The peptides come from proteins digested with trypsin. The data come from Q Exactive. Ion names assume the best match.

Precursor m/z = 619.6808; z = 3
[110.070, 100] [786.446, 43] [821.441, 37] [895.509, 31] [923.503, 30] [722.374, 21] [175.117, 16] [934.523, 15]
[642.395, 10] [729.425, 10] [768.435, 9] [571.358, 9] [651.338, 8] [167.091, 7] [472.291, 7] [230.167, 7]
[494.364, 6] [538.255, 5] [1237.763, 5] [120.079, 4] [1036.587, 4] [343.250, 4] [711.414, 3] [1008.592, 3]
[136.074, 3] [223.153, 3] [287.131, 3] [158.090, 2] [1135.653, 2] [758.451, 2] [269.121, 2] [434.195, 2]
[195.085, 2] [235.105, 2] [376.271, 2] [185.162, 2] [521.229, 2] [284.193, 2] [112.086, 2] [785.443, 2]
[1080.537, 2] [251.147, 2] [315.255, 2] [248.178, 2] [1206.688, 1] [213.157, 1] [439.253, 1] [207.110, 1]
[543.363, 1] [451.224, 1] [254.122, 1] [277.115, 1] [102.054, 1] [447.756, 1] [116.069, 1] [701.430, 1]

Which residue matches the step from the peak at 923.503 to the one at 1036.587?
For a gap of 113.084, the match is leucine or isoleucine (L/I), with residue mass 113.084.

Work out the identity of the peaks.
{"175.12": "y1", "451.22": "y3", "538.26": "y4", "651.34": "y5", "722.37": "y6", "821.44": "y7", "934.52": "y8", "343.25": "b1", "472.29": "b2", "571.36": "b3", "642.40": "b4", "729.43": "b5", "786.45": "b6", "923.50": "b7", "1036.59": "b8", "1135.65": "b9", "1206.69": "b10", "158.09": "y1-NH3", "287.13": "y2-NH3", "434.20": "y3-NH3", "521.23": "y4-NH3", "711.41": "b5-H2O", "768.44": "b6-H2O", "315.26": "a1", "543.36": "a3", "701.43": "a5", "758.45": "a6", "895.51": "a7", "1008.59": "a8", "167.09": "int GH-CO", "185.16": "int IV-CO", "195.09": "int GH", "207.11": "int SF-CO", "213.16": "int IV", "223.15": "int HI-CO", "235.11": "int SF", "251.15": "int HI", "277.12": "int FE", "284.19": "int IVA", "102.05": "imm. E", "110.07": "imm. H", "112.09": "imm. R-NH3", "120.08": "imm. F", "230.17": "cleaved tag"}

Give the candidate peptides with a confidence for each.
1. [TMT6plex]-IEVASGHIVALSFER | high

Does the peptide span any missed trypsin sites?
None present.

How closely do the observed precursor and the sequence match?
Against the calculated m/z of 619.6859, the error is -8.2 ppm.

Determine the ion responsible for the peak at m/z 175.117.
Peak m/z 175.117 -> y1: the last residue (R), charge 1+.